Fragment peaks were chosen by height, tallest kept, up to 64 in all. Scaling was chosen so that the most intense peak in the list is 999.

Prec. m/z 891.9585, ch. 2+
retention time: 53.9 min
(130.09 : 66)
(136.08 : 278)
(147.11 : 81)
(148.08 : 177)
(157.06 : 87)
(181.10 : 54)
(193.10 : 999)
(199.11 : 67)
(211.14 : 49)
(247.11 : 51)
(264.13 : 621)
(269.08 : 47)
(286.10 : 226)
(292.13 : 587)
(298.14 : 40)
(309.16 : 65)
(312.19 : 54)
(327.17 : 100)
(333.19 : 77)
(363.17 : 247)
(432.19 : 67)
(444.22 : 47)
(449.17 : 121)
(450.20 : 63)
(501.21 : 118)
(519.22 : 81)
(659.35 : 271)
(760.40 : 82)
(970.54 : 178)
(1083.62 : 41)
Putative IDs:
1. [+57.0215]-YAASSYLPLTPTQWK (70%)
2. something else (30%)
Neutral mass: 1781.902 Da
Interpreted peaks: [(130.09, "y1-NH3"), (136.08, "Imm-Y"), (147.11, "y1"), (181.10, "TP-H2O internal"), (193.10, "a1"), (199.11, "TP internal"), (211.14, "LP internal"), (264.13, "a2"), (292.13, "b2"), (309.16, "PTQ-H2O internal"), (312.19, "PLT internal"), (327.17, "PTQ internal"), (333.19, "y2"), (363.17, "b3"), (432.19, "b4-H2O"), (444.22, "y3-NH3"), (450.20, "b4"), (519.22, "b5-H2O"), (659.35, "y5"), (760.40, "y6"), (970.54, "y8"), (1083.62, "y9")]

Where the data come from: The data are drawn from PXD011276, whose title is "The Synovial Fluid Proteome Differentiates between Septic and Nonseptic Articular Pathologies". Taxon: Equus caballus. Experimental condition: material: synovial fluid; health: healthy; collection: post mortem, abattoir; extract: ProteoMiner low-abundance protein enrichment, on-bead tryptic digest. The peptides come from proteins digested with trypsin. Data were collected on Q Exactive.